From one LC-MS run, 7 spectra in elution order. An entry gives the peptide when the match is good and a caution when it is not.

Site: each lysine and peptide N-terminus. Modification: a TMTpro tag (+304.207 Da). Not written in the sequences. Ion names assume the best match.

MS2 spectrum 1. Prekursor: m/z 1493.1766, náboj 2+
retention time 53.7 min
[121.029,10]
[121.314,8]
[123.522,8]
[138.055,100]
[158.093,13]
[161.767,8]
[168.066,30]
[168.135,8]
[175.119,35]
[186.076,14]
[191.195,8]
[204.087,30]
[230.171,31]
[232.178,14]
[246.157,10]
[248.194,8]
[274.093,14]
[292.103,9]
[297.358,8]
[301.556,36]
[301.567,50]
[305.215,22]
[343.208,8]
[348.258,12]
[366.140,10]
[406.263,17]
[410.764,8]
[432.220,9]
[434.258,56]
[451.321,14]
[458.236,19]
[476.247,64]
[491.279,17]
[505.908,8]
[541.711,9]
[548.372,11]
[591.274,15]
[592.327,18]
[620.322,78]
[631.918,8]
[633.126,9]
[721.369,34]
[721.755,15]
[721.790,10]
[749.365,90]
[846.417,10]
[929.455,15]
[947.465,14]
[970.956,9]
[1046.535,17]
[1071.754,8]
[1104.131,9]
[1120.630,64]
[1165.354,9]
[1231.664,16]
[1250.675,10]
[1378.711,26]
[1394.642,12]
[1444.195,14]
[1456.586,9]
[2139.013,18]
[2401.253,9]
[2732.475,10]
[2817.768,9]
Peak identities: y1-NH3 at 158.093, y1 at 175.119, y2 at 246.157, tag ion at 305.215, a1 at 406.263, b1 at 434.258, y4-H2O at 458.236, y4 at 476.247, b2 at 491.279, y5 at 591.274, a3 at 592.327, b3 at 620.322, a4 at 721.369, b4 at 749.365, b5 at 846.417, b6-H2O at 929.455, b6 at 947.465, b7 at 1046.535, y7 at 1120.630, y8-H2O at 1231.664, y9 at 1378.711
Leading candidate: EGEEPTVYS(ph)DDEEPKDETAR as its M+1 isotope
Probability: 85%
Could also be: other (confidence 15%)

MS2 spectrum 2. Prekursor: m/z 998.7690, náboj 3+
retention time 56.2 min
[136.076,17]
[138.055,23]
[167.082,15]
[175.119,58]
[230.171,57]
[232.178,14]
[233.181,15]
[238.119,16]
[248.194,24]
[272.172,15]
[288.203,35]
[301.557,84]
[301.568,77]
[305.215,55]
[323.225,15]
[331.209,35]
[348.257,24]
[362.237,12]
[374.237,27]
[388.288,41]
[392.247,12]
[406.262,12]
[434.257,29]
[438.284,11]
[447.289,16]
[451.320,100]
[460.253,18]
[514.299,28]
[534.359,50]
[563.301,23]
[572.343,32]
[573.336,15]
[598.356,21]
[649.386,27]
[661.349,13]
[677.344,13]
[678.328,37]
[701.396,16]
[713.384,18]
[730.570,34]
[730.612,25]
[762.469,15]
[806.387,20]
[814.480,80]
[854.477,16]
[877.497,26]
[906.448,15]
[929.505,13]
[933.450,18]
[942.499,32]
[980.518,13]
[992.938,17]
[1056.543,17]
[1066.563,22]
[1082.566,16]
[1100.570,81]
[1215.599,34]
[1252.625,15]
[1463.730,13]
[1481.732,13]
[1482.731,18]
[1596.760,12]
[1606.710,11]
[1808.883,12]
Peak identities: y1 at 175.119, tag ion at 305.215, y3 at 331.209, b1 at 406.262, y4 at 460.253, y5 at 573.336, b4-H3PO4 at 661.349, y6 at 701.396, y7 at 814.480, y8 at 929.505, y9 at 1066.563, y11 at 1252.625, y14-H2O at 1463.730, y14 at 1481.732, y14+i at 1482.731, y15 at 1596.760
Leading candidate: TGES(ph)ARS(ph)EDDAASGEHDIQIEGVR as its M+1 isotope
Probability: 90%

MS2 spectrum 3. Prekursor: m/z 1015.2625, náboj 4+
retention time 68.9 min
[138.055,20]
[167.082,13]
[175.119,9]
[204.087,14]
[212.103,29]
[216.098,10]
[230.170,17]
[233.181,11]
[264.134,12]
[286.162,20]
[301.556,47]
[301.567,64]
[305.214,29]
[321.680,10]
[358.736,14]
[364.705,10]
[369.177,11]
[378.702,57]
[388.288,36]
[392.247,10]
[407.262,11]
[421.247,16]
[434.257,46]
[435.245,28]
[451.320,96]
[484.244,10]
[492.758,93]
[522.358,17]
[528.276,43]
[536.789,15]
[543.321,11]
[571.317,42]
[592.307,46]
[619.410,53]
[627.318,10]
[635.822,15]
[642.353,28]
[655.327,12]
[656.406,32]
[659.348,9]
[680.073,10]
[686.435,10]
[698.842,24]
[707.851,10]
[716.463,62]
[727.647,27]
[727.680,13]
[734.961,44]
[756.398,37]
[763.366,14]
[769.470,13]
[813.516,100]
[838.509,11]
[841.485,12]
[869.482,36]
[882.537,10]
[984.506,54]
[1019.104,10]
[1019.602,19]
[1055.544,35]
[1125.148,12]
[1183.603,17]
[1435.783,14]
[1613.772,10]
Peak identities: internal PN at 212.103, internal QS at 216.098, b2(2+) at 286.162, tag ion at 305.214, b3(2+) at 321.680, y4(2+) at 358.736, b4(2+) at 378.702, y5(2+) at 407.262, b1 at 434.257, b5(2+) at 435.245, y1 at 451.320, b6-NH3(2+) at 484.244, b6(2+) at 492.758, y2 at 522.358, b7(2+) at 528.276, a2 at 543.321, b2 at 571.317, b8(2+) at 592.307, y3 at 619.410, b9(2+) at 635.822, b3 at 642.353, b10-H2O(2+) at 655.327, y8-H3PO4(2+) at 686.435, b11-H2O(2+) at 698.842, b11(2+) at 707.851, y4 at 716.463, y9-H3PO4(2+) at 734.961, b4 at 756.398, b12-NH3(2+) at 763.366, y5 at 813.516, a5 at 841.485, b5 at 869.482, y6-H3PO4 at 882.537, b6 at 984.506, b7 at 1055.544, b8 at 1183.603, b13 at 1613.772
Leading candidate: EHANIDAQSGSQAPNPSTTIS(ph)PGKS(ph)PPPAK as its M+1 isotope
Probability: 45%
Could also be: EHANIDAQSGS(ph)QAPNPSTTISPGKS(ph)PPPAK as its M+1 isotope (confidence 25%); EHANIDAQSGSQAPNPS(ph)TTISPGKS(ph)PPPAK as its M+1 isotope (confidence 10%); EHANIDAQSGSQAPNPSTT(ph)ISPGKS(ph)PPPAK as its M+1 isotope (confidence 5%)

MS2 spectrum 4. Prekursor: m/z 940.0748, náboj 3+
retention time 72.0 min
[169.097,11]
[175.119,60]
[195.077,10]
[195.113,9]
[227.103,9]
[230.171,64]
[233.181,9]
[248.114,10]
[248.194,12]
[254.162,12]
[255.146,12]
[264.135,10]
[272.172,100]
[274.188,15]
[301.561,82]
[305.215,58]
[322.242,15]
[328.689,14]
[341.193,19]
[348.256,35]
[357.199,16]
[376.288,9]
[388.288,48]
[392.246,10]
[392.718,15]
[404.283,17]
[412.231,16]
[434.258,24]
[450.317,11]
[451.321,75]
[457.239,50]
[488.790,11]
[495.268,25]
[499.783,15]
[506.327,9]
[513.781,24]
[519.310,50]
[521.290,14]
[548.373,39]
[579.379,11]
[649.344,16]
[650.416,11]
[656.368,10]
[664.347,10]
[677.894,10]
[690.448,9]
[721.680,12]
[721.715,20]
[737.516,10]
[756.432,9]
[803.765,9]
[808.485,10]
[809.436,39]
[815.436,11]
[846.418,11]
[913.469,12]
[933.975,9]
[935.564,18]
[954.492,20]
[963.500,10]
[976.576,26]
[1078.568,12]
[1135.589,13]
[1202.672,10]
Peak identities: y1 at 175.119, y2-H2O at 254.162, y2-NH3 at 255.146, y2 at 272.172, tag ion at 305.215, b3(2+) at 328.689, y3-H3PO4 at 341.193, b4(2+) at 357.199, a1 at 376.288, b5(2+) at 392.718, b1 at 404.283, y4-H3PO4 at 412.231, b6(2+) at 457.239, b7(2+) at 513.781, b2 at 519.310, b3 at 656.368, b6 at 913.469
Leading candidate: VDHGAEIITQS(ph)PS(ph)RS(ph)SVAS(ph)PR
Probability: 15%
Could also be: VDHGAEIITQS(ph)PSRS(ph)S(ph)VAS(ph)PR (confidence 10%); VDHGAEIIT(ph)QS(ph)PSRS(ph)SVAS(ph)PR (confidence 10%); VDHGAEIIT(ph)QS(ph)PS(ph)RSSVAS(ph)PR (confidence 10%); other (confidence 55%)

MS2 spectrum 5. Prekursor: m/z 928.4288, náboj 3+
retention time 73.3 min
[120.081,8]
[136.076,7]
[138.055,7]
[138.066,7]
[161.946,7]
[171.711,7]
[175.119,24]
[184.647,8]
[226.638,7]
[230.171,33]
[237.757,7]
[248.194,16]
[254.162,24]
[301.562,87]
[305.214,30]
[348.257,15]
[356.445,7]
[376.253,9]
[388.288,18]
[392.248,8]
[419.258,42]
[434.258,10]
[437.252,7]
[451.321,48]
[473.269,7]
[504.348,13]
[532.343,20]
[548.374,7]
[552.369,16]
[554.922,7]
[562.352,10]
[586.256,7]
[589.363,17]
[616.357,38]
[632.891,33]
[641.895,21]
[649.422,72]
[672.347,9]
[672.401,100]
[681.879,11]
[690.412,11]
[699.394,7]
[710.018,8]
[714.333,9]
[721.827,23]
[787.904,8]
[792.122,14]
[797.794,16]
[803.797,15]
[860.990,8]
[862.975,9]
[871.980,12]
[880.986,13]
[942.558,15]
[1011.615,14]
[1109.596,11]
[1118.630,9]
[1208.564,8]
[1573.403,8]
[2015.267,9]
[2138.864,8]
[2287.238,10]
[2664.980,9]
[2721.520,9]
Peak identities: tag ion at 305.214, b1 at 419.258, y1 at 451.321, a2 at 504.348, b2 at 532.343, y2 at 552.369, b3 at 589.363, y3 at 649.422, b4-H2O at 672.401, y9-H3PO4(2+) at 681.879, b4 at 690.412, y7-H3PO4 at 1109.596
Leading candidate: NLGTPTS(ph)ST(ph)PRPS(ph)IT(ph)PTK
Probability: 10%
Could also be: NLGTPT(ph)SST(ph)PRPS(ph)IT(ph)PTK (confidence 10%); NLGTPTSS(ph)T(ph)PRPS(ph)IT(ph)PTK (confidence 10%); NLGTPTS(ph)S(ph)T(ph)PRPSIT(ph)PTK (confidence 5%); other (confidence 65%)

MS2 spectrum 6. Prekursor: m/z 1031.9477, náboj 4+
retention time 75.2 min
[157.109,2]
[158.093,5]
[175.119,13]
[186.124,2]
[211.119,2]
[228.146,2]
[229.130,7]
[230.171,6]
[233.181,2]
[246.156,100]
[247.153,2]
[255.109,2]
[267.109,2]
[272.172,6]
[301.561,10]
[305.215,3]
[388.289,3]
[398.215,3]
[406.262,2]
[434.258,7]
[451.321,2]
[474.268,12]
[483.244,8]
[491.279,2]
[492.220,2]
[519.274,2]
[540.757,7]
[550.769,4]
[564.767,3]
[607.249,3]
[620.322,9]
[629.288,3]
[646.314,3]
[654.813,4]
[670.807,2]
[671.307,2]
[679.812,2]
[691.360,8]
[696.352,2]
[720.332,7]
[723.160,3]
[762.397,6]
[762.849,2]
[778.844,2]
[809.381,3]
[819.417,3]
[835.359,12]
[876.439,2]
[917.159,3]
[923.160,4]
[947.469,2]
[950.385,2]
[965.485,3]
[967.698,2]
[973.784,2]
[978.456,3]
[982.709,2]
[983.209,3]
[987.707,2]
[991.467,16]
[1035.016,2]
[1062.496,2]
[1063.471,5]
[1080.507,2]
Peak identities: y1-H2O at 157.109, y1-NH3 at 158.093, y1 at 175.119, y2-H2O at 228.146, y2-NH3 at 229.130, y2 at 246.156, internal HE at 267.109, tag ion at 305.215, a1 at 406.262, b1 at 434.258, y4 at 474.268, y8(2+) at 483.244, b2 at 491.279, internal DRYG at 492.220, y9(2+) at 540.757, b9(2+) at 564.767, b3 at 620.322, b10(2+) at 629.288, y6 at 646.314, y11(2+) at 654.813, b11-H2O(2+) at 670.807, b11-H2O(2+)+i at 671.307, b11(2+) at 679.812, b4 at 691.360, b5 at 762.397, y13(2+) at 762.849, b13-H3PO4(2+) at 778.844, y7 at 809.381, b6 at 819.417, b7 at 876.439, y8-H2O at 947.469, y8 at 965.485, b8 at 991.467, y15-NH3(2+) at 1035.016, y9-H2O at 1062.496, y9 at 1080.507
Leading candidate: EGEAAGGDHETES(ph)TS(ph)DKETDIDDRYGDLDAR as its M+2 isotope
Probability: 30%
Could also be: EGEAAGGDHET(ph)ESTS(ph)DKETDIDDRYGDLDAR as its M+2 isotope (confidence 20%); EGEAAGGDHETES(ph)T(ph)SDKETDIDDRYGDLDAR as its M+2 isotope (confidence 20%); EGEAAGGDHET(ph)EST(ph)SDKETDIDDRYGDLDAR as its M+2 isotope (confidence 10%); other (confidence 20%)

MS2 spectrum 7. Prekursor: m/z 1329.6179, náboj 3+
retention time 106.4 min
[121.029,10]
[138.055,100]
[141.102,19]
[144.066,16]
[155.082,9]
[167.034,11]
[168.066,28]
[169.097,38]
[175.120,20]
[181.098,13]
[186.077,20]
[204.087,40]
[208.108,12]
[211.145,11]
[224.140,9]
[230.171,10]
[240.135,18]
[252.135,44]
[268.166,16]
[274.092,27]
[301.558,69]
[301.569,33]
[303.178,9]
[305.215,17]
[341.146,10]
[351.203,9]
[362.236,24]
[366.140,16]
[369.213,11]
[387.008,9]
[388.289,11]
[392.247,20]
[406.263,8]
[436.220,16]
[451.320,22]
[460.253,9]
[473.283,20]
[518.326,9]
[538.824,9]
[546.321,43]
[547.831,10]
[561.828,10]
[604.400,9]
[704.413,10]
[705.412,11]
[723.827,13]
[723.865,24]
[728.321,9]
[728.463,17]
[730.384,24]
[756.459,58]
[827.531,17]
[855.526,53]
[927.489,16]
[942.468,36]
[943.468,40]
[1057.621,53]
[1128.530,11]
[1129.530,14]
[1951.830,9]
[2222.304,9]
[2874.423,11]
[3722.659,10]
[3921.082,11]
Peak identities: y1 at 175.120, internal PAV at 268.166, y2 at 303.178, tag ion at 305.215, internal PDQ at 341.146, b1 at 362.236, y4 at 473.283, a3 at 518.326, b3 at 546.321, a5 at 728.463, y6 at 730.384, b5 at 756.459, a6 at 827.531, b6 at 855.526, y8 at 942.468, y8+i at 943.468, y10 at 1128.530, y10+i at 1129.530
Leading candidate: GPSPLVTM(ox)T(ph)PAVPAVT(ph)PVDEESSDGEPDQEAVQR as its M+1 isotope
Probability: 30%
Could also be: GPSPLVTM(ox)T(ph)PAVPAVTPVDEESS(ph)DGEPDQEAVQR as its M+1 isotope (confidence 15%); GPSPLVTM(ox)T(ph)PAVPAVTPVDEES(ph)SDGEPDQEAVQR as its M+1 isotope (confidence 15%); GPSPLVT(ph)M(ox)T(ph)PAVPAVTPVDEESSDGEPDQEAVQR as its M+1 isotope (confidence 15%); other (confidence 25%)

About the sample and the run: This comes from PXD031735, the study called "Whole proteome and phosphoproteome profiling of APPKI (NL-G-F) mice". The sample analysed here came from Mus musculus. Recorded for this sample: material: brain. Digest: trypsin. Fragment spectra were generated by HCD and measured on Q Exactive HF.